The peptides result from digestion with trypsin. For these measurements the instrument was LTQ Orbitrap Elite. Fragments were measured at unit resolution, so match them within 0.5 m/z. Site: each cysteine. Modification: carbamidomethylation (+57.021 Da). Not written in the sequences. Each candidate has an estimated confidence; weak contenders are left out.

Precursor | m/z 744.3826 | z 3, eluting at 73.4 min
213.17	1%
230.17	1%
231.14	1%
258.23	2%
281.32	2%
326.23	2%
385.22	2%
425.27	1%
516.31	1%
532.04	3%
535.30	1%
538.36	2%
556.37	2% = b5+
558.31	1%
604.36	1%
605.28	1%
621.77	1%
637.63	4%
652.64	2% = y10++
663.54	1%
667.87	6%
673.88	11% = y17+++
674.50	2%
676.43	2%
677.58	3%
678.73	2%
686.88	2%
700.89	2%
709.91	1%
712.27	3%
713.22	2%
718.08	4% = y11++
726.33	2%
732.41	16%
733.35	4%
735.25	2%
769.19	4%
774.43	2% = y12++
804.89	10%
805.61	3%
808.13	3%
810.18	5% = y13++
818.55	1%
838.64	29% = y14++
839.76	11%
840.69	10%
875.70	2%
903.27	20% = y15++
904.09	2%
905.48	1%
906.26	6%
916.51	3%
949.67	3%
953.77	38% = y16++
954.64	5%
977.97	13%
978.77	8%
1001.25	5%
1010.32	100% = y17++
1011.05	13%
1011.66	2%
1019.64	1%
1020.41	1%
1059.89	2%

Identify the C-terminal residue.
K, lysine.

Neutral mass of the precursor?
Evaluating 3 × (m/z − 1.00728) gives 2230.126 Da.

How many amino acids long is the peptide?
The peptide is 19 residues long.

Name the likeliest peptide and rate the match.
LVITEGALMQLEDELYEHK (prob. 0.99)

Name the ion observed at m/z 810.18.
m/z 810.18 is labelled y13++, which refers to the last 13 residues (ALMQLEDELYEHK), charge 2+.